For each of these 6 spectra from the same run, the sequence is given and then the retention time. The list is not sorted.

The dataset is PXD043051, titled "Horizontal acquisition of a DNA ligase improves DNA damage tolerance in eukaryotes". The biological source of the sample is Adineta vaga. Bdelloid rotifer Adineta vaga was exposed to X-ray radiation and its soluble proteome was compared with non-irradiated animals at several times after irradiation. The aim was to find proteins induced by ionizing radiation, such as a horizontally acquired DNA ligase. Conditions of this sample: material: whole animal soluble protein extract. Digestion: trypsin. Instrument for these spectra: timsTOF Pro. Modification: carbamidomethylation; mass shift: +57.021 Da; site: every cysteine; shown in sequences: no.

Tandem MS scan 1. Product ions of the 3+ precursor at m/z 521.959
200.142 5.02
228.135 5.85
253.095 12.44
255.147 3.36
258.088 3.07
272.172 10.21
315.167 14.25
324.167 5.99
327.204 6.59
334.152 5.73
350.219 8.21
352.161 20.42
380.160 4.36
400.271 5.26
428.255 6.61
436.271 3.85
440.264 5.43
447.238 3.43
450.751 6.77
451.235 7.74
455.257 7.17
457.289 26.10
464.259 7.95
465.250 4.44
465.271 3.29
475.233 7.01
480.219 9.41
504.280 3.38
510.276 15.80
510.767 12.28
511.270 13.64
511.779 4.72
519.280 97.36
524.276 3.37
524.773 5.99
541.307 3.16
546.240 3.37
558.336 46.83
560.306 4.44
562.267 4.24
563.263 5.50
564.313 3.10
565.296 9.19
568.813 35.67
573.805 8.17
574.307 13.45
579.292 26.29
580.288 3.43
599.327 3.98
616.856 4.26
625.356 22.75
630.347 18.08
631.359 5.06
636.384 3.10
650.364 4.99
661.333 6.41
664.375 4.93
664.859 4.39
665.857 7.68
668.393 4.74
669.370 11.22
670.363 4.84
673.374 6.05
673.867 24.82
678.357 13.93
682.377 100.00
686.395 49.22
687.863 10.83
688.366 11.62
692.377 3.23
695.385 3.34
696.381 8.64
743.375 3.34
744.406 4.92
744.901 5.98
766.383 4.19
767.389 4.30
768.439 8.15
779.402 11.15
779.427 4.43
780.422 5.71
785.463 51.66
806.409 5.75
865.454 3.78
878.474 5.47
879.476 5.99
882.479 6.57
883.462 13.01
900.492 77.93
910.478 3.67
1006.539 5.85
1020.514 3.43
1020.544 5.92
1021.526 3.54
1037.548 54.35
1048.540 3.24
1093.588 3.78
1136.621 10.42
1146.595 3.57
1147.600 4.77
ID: SINLVHDVQTGKPR [high]
Peaks accounted for: 682.377 is y12 2+ | 519.280 is y9 2+ | 900.492 is y8 | 1037.548 is y9 | 785.463 is y7 | 686.395 is y6 | 558.336 is y5 | 568.813 is y10 2+ | 457.289 is y4 | 673.867 is y12-NH3 2+ | 625.356 is y11 2+ | 352.161 is VHD internal | 510.276 is y9-H2O 2+ | 315.167 is b3 | 511.270 is y9-NH3 2+ isotope | 883.462 is y8-NH3 | 253.095 is HD internal | 510.767 is y9-NH3 2+ | 669.370 is y6-NH3 | 779.402 is b7 | 1136.621 is y10 | 272.172 is y2 | 480.219 is HDVQ internal | 350.219 is LVH internal | 573.805 is b11-H2O 2+ | 768.439 is y7-NH3 | 464.259 is NLVH internal | 455.257 is y12 3+ | 450.751 is y8 2+ | 428.255 is b4 | 327.204 is NLV internal | 882.479 is y8-H2O | 673.374 is y12-H2O 2+ | 879.476 is b8 isotope | 228.135 is IN internal | 1006.539 is b9 | 878.474 is b8 | 440.264 is y4-NH3 | 400.271 is y3 | 200.142 is IN-CO internal | 664.375 is b6 | 1147.600 is b11-H2O isotope | 465.250 is LVHD internal | 560.306 is y10-NH3 2+ | 1146.595 is b11-H2O | 1021.526 is y9-NH3 isotope | 1020.514 is y9-NH3 | 255.147 is y2-NH3 | 695.385 is b13 2+ | 541.307 is y5-NH3 | 636.384 is a6
Recorded at 25.5 min

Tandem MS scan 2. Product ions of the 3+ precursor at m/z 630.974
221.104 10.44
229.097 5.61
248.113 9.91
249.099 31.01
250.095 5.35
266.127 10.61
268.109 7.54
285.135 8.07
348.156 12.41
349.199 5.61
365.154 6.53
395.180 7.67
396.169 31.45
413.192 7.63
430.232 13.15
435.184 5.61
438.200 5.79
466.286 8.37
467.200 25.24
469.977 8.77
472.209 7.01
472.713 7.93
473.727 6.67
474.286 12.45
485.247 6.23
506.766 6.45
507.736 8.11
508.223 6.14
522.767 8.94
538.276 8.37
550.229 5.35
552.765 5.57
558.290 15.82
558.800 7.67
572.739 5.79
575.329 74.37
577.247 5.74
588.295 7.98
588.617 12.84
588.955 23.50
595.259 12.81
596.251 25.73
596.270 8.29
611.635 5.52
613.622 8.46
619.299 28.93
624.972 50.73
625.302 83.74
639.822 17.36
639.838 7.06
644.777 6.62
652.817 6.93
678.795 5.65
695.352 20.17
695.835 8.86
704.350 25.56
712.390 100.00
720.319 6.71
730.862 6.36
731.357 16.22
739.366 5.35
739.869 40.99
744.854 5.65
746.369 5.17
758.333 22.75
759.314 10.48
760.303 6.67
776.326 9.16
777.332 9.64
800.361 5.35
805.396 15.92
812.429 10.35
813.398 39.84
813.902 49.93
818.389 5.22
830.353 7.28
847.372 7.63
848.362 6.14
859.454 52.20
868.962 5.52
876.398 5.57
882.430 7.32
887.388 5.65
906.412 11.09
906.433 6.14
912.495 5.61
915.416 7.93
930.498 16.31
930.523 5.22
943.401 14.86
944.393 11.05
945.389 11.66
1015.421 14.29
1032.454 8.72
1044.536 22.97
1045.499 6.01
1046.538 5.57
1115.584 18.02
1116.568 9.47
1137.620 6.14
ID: QHFAEYANAFHTWLR [high]
Peaks accounted for: 712.390 is y5 | 625.302 is prec-NH3 3+ | 575.329 is y4 | 859.454 is y6 | 624.972 is prec-H2O 3+ | 813.902 is y13 2+ isotope | 739.869 is y12 2+ | 813.398 is y13 2+ | 396.169 is b3-NH3 | 249.099 is b2-NH3 | 596.251 is b5-NH3 | 704.350 is y11 2+ | 467.200 is b4-NH3 | 1044.536 is y8 | 758.333 is b6-H2O | 695.352 is y5-NH3 | 1115.584 is y9 | 639.822 is y10 2+ | 930.498 is y7 | 731.357 is y12-NH3 2+ | 558.290 is y9 2+ | 943.401 is b8-H2O | 1015.421 is b9-NH3 | 430.232 is y6 2+ | 595.259 is b5-H2O | 474.286 is y3 | 348.156 is FAE internal | 945.389 is b8-NH3 isotope | 944.393 is b8-NH3 | 266.127 is b2 | 759.314 is b6-NH3 | 248.113 is b2-H2O | 776.326 is b6 | 522.767 is y8 2+ | 695.835 is y11-NH3 2+ | 1032.454 is b9 | 538.276 is HTWL internal | 285.135 is HF internal | 472.713 is b8-H2O 2+ isotope | 395.180 is b3-H2O | 413.192 is b3 | 847.372 is b7 | 830.353 is b7-NH3 | 472.209 is b8-H2O 2+ | 730.862 is y12-H2O 2+ | 508.223 is b9-NH3 2+ | 435.184 is AEYA internal | 912.495 is y7-H2O
Recorded at 58.6 min

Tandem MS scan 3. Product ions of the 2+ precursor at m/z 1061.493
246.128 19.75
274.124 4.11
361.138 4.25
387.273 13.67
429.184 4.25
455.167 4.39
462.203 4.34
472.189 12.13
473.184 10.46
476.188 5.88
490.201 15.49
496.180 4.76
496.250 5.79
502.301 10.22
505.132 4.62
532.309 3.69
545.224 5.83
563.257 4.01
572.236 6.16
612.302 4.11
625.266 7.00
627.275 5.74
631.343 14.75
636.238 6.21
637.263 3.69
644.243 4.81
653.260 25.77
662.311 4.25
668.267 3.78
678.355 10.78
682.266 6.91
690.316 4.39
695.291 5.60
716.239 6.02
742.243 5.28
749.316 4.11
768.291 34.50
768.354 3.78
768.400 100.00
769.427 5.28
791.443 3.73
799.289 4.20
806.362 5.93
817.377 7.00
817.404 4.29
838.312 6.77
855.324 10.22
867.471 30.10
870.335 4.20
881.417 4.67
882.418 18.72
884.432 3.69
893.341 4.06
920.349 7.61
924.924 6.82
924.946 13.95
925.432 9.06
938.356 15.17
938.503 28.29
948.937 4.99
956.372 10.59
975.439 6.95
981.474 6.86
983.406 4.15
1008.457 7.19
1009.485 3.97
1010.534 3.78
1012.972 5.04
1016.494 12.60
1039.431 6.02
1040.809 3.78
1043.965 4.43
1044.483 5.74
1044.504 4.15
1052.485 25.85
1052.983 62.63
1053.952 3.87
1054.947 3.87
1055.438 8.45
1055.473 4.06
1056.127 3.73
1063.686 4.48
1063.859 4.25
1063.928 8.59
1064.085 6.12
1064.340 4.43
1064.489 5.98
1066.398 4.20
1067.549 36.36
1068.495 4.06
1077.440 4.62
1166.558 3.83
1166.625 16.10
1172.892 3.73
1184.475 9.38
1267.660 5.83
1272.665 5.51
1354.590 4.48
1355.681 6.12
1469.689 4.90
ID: CLSEYDSTVEAVHEDVIR [high]
Peaks accounted for: 768.400 is y6 | 1052.983 is prec-NH3 2+ | 1067.549 is y9 | 768.291 is b6 | 867.471 is y7 | 938.503 is y8 | 1052.485 is prec-H2O 2+ | 653.260 is b5 | 246.128 is a2 | 1166.625 is y10 | 490.201 is b4 | 938.356 is b8-H2O | 631.343 is y5 | 387.273 is y3 | 472.189 is b4-H2O | 956.372 is b8 | 502.301 is y4 | 855.324 is b7 | 1184.475 is b10 | 925.432 is y16 2+ isotope | 1055.438 is b9 | 625.266 is a5 | 981.474 is y17 2+ | 924.924 is y16 2+ | 1267.660 is y11 | 881.417 is y15 2+ | 1354.590 is b12 | 462.203 is a4 | 274.124 is b2
Recorded at 56.0 min

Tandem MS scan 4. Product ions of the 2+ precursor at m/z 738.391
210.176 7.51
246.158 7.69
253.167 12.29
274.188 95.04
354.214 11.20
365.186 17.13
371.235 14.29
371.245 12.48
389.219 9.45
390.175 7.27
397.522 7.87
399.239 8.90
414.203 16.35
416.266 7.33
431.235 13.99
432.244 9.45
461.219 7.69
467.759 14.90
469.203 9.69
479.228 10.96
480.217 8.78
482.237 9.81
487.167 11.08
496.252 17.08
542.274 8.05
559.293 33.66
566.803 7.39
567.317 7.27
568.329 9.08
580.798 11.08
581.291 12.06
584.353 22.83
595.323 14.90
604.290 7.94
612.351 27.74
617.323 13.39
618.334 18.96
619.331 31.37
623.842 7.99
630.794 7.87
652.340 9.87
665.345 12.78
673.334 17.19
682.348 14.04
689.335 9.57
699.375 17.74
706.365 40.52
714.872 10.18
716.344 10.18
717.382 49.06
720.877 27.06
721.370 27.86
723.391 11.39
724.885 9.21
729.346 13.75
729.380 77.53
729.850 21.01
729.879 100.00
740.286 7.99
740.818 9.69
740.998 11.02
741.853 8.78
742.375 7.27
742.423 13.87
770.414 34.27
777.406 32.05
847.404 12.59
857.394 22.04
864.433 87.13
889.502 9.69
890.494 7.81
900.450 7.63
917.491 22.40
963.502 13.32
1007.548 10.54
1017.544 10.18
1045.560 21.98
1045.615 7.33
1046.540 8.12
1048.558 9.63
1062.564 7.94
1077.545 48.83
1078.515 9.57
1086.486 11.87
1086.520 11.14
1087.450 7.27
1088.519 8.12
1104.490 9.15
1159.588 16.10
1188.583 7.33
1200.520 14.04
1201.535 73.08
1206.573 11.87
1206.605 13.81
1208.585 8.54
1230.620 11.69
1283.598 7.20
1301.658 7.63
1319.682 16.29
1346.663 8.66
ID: LRENVSAFQNAAR [high]
Peaks accounted for: 729.879 is prec-NH3 2+ | 864.433 is y8 | 729.380 is prec-H2O 2+ | 1077.545 is y10 | 706.365 is y6 | 770.414 is b7 | 559.293 is y5 | 777.406 is y7 | 612.351 is b5 | 584.353 is a5 | 917.491 is b8 | 1045.560 is b9 | 699.375 is b6 | 673.334 is y12-NH3 2+ | 496.252 is b4-NH3 | 414.203 is y4-NH3 | 1159.588 is b10 | 595.323 is b5-NH3 | 682.348 is b6-NH3 | 431.235 is y4 | 742.423 is a7 | 963.502 is y9 | 847.404 is y8-NH3 | 371.245 is a3 | 253.167 is b2-NH3 | 1206.573 is y11 | 1230.620 is b11 | 1017.544 is a9 | 689.335 is y6-NH3 | 399.239 is b3 | 542.274 is y5-NH3 | 246.158 is y2 | 461.219 is AFQN internal | 900.450 is b8-NH3 | 1301.658 is b12 | 1188.583 is y11-H2O | 390.175 is FQN internal
Recorded at 24.6 min

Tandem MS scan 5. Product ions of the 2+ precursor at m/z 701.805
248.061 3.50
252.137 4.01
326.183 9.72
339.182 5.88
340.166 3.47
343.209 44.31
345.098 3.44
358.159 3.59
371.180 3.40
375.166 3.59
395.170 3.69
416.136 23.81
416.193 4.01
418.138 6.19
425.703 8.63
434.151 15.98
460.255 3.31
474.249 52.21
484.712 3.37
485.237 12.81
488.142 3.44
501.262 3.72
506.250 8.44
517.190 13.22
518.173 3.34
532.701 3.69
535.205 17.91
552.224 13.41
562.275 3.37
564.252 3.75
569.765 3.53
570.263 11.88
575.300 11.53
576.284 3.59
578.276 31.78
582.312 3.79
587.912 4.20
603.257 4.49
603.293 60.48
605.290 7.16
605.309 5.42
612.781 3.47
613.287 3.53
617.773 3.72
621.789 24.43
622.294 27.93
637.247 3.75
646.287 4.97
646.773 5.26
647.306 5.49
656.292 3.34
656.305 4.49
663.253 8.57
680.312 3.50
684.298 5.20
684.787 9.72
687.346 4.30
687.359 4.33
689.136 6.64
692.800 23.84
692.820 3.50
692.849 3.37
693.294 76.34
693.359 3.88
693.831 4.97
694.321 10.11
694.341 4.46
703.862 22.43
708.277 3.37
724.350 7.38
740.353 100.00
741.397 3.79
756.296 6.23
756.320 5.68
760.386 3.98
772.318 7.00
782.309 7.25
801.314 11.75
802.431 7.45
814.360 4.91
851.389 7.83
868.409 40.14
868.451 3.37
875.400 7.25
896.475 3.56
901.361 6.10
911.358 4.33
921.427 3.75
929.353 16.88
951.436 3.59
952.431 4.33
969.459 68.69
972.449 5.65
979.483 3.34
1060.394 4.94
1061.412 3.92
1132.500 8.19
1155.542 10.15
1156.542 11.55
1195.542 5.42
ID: CSWTQHEMPAR [high]
Peaks accounted for: 740.353 is y6 | 693.294 is prec-NH3 2+ | 969.459 is y8 | 603.293 is y5 | 474.249 is y4 | 343.209 is y3 | 868.409 is y7 | 578.276 is y9 2+ | 622.294 is y10 2+ isotope | 621.789 is y10 2+ | 692.800 is prec-H2O 2+ | 416.136 is b3-H2O | 535.205 is b4 | 929.353 is b7 | 434.151 is b3 | 517.190 is b4-H2O | 485.237 is y8 2+ | 1156.542 is y9 isotope | 1155.542 is y9 | 326.183 is y3-NH3 | 425.703 is y7-H2O 2+ | 663.253 is b5 | 851.389 is y7-NH3 | 782.309 is b6-H2O | 901.361 is a7 | 1060.394 is b8 | 911.358 is b7-H2O | 952.431 is y8-NH3 | 416.193 is WTQ internal | 395.170 is QHE internal | 375.166 is SWT internal | 951.436 is y8-H2O | 569.765 is y9-NH3 2+ | 613.287 is y10-H2O 2+ isotope | 612.781 is y10-H2O 2+
Recorded at 20.2 min

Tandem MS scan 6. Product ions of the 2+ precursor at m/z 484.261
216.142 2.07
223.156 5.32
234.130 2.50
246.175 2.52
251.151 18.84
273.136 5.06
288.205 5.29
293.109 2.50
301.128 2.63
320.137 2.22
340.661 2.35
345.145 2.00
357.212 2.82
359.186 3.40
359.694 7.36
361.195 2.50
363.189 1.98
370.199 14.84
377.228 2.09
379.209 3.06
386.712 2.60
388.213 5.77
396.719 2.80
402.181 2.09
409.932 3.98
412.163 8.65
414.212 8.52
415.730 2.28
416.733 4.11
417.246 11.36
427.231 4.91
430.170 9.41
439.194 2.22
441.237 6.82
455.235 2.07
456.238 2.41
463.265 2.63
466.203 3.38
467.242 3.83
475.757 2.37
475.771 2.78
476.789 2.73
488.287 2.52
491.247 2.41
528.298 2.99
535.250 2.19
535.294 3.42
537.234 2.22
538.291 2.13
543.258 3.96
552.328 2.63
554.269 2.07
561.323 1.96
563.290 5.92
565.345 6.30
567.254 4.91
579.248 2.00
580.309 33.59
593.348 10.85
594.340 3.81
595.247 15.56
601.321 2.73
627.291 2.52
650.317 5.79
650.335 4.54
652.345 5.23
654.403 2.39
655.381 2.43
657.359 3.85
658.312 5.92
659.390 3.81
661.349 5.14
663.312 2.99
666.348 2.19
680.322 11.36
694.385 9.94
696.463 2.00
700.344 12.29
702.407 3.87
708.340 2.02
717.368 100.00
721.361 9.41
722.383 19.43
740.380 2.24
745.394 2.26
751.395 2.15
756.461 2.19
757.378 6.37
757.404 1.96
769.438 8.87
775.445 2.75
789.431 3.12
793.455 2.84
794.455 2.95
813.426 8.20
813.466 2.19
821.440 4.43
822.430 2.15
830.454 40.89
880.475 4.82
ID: HLHYELR [fairly high]
Peaks accounted for: 717.368 is y5 | 830.454 is y6 | 580.309 is y4 | 251.151 is b2 | 370.199 is b3-H2O | 700.344 is y5-NH3 | 417.246 is y3 | 680.322 is b5 | 430.170 is HYE internal | 412.163 is HYE-H2O internal | 414.212 is LHY internal | 813.426 is y6-NH3 | 563.290 is y4-NH3 | 388.213 is b3 | 223.156 is a2 | 288.205 is y2 | 273.136 is HY-CO internal | 543.258 is LHYE internal | 359.186 is y5 2+ | 301.128 is HY internal | 340.661 is b5 2+ | 415.730 is y6 2+
Recorded at 10.2 min